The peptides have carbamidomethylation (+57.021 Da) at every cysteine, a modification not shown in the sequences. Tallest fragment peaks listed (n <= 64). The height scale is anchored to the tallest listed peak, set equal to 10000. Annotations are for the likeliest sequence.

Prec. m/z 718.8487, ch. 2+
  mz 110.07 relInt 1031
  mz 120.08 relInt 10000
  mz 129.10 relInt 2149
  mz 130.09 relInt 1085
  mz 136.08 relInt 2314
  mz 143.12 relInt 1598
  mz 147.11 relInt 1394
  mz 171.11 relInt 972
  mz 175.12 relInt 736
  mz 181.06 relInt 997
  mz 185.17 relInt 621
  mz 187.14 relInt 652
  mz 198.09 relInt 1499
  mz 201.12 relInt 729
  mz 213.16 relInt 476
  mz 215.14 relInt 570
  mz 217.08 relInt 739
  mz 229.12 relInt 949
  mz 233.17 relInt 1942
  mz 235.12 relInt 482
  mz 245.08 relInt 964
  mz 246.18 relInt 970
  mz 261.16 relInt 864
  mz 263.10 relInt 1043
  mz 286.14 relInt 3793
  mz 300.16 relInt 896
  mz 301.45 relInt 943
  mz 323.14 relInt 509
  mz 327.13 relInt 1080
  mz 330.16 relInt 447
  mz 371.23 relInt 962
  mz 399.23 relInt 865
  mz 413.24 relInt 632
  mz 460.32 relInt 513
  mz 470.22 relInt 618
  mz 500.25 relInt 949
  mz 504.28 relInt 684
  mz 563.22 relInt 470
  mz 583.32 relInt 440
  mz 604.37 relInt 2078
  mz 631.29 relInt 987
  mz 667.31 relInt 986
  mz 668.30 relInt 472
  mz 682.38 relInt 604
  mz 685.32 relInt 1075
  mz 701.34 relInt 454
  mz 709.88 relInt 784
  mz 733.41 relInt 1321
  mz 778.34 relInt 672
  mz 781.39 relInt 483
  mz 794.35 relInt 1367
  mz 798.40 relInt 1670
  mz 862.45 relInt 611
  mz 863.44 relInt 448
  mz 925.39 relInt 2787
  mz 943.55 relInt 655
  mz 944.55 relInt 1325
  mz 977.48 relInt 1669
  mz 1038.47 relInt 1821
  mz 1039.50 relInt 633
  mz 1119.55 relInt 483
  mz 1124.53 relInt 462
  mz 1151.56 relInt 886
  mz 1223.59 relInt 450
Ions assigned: [(110.07, "H immonium"), (136.08, "Y immonium"), (143.12, "a(2)"), (171.11, "b(2)"), (286.14, "b(3)"), (300.16, "internal ADL"), (371.23, "a(4)"), (399.23, "b(4)"), (413.24, "internal ADLL"), (500.25, "y(4)"), (631.29, "y(5)"), (794.35, "y(6)"), (925.39, "y(7)"), (1038.47, "y(8)"), (1151.56, "y(9)")]
ID: VADLLMYMHSKE
Match confidence: 99%
Mods: none
Elemental formula: C63H101N15O19S2
From protein: Glyceraldehyde-3-phosphate dehydrogenase 2 (gapdh-2, Q5MJ86)
Precursor neutral mass: 1435.683 Da
Order not fixed by the main ion series: V1-A2, H9-E12

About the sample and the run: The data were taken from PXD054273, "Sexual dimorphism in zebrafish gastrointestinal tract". organism=Danio rerio. Experimental condition: material: gastrointestinal tract. Digestion of the proteins employed trypsin. The fragmentation method was HCD, and the measurements were made on Q Exactive HF.